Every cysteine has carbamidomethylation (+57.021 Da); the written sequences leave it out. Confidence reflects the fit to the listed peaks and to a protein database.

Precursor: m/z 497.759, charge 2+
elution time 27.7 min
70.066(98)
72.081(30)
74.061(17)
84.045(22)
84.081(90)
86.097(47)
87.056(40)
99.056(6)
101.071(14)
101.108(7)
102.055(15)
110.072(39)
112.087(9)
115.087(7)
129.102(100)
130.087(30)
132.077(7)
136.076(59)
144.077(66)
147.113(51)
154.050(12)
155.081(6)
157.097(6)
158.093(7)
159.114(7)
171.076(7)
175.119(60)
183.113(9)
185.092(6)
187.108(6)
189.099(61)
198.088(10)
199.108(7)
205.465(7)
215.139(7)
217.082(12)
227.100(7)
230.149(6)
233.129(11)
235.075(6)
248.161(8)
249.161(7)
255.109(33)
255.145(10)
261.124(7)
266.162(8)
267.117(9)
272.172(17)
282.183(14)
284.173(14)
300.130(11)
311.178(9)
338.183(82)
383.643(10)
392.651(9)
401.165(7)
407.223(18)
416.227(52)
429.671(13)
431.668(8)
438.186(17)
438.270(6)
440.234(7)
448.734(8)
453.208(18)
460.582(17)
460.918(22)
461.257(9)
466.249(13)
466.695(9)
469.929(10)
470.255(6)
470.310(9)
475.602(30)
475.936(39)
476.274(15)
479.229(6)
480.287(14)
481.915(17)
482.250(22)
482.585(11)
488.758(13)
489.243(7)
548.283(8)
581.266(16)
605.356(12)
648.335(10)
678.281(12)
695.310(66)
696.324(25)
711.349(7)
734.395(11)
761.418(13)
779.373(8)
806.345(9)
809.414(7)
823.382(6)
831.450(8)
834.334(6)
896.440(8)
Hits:
1. YPEHAIHK (0.98)
Calculated mass: 993.5032 Da | Intensity explained: 40% | Backbone bonds with an ion: 5 of 7 | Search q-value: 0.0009 | Protein match: DNA replication licensing factor MCM5 (MCM5, P33992) | Position in protein: 703-710 | Taxon: Homo sapiens | Precursor neutral mass: 993.503 Da
Assigned peaks: 147.113: y1, 284.173: y2, 605.356: y5, 734.395: y6, 831.450: y7, 416.227: y7^2+, 261.124: b2, 711.349: b6, 129.102: y1-18, 130.087: y1-17, 266.162: y2-18, 407.223: y7-18^2+, 255.109: b4-18^2+, 233.129: a2, 488.758: prec-18^2+, 489.243: prec-17^2+, 548.283: int PEHAI, 70.066: immonium P, 84.045: immonium E-18, 84.081: immonium K-17, 86.097: immonium L/I, 101.108: immonium K, 102.055: immonium E, 110.072: immonium H, 136.076: immonium Y

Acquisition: Sampled organism(s): Homo sapiens. The digesting enzyme was trypsin. MS2 spectra: HCD, acquired on Q Exactive HF.